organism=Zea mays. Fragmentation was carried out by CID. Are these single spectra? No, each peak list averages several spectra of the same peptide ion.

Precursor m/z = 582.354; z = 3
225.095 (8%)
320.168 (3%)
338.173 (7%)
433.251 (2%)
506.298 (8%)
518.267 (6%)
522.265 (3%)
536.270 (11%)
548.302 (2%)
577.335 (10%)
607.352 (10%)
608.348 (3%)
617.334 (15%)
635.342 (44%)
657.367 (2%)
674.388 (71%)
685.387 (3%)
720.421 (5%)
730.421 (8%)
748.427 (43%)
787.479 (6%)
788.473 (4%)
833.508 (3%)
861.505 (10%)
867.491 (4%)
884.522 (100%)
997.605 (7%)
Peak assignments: 884.522 (y8), 674.388 (y6), 635.342 (b6), 748.427 (b7), 617.334 (b6-H2O), 536.270 (b5), 607.352 (a6), 861.505 (b8), 577.335 (y5), 506.298 (y4), 730.421 (b7-H2O), 225.095 (b2), 338.173 (b3), 997.605 (y9), 518.267 (b5-H2O), 787.479 (y7), 720.421 (b14-H2O^2), 867.491 (y8-NH3), 788.473 (y7 isotope), 608.348 (a6 isotope), 833.508 (a8), 320.168 (b3-H2O), 657.367 (y6-NH3)
Possible peptides:
- HSIPTVIIPLPAAFLR (confidence 99%)
Modified residues: none
Theoretical neutral mass: 1744.0400 Da
Backbone bonds with an ion: 10 of 15
Residues whose order the peaks leave open: H1-S2, P4-T5, A13-R16